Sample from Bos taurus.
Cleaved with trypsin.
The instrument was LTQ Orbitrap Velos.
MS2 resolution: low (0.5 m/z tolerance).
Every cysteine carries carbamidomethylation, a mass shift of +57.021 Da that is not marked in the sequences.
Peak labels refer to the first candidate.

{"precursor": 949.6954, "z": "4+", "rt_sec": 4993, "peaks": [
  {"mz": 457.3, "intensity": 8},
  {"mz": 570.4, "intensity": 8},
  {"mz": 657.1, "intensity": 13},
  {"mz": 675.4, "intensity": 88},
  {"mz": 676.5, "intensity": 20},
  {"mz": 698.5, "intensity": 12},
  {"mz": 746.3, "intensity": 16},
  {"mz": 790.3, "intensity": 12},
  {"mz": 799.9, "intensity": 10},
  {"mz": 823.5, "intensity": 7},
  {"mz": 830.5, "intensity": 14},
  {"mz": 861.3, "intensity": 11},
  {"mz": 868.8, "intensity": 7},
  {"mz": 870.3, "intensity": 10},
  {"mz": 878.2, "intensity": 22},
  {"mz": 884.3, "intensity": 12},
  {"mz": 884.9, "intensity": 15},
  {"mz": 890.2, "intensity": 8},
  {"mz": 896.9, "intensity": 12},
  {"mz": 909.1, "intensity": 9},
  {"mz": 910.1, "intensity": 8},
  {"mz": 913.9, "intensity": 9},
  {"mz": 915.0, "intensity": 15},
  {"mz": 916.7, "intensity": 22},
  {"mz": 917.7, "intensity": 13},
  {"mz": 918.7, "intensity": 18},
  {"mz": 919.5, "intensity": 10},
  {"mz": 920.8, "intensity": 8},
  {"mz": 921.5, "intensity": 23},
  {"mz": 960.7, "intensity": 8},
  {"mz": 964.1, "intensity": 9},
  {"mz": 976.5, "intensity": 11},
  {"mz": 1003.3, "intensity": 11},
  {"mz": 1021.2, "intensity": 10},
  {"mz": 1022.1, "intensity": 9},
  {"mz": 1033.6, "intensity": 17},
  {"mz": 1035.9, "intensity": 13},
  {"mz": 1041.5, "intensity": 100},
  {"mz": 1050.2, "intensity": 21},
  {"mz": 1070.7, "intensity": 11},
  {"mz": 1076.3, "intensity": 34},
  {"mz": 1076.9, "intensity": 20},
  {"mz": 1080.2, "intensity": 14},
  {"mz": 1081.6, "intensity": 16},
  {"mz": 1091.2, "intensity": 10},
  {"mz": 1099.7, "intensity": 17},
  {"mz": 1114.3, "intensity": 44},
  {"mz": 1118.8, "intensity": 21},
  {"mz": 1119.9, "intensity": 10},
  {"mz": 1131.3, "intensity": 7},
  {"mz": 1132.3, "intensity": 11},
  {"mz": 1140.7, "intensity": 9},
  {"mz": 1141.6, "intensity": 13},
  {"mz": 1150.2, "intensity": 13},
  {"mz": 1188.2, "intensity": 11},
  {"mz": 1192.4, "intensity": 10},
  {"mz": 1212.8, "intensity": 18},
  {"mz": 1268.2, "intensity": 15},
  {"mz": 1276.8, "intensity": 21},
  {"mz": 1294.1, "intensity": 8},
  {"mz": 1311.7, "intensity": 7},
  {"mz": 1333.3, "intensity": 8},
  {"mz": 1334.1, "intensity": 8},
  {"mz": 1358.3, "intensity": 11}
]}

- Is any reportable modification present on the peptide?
  Nope.

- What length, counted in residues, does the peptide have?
  Residues: 34.

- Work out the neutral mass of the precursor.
  The value is 3794.752 Da, the product of (m/z − 1.00728) and 4.

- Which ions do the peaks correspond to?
  - 675.4: y7
- 790.3: y8 +D
- 918.7: y9 +K
- 1081.6: y10 +Y
- 1311.7: y12 +TE
- 1188.2: y22 2+
- 1076.3: y29 3+
- 1114.3: y30 3+ +I
- 457.3: b4
- 570.4: b5 +I
- 698.5: b6 +Q
- 861.3: b7 +Y
- 960.7: b8 +V
- 964.1: b17 2+
- 1050.2: b19 2+ +DG
- 1099.7: b20 2+ +V
- 1150.2: b21 2+ +T
- 1294.1: b23 2+ +WT
- 1358.3: b24 2+ +E
- 878.2: b15 2+ or y16 2+
- 676.5: y7 M+1

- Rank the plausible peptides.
  DFGHIQYVAAYRVAYGDDGVTWTEYKDPGASESK
Certainty: 99%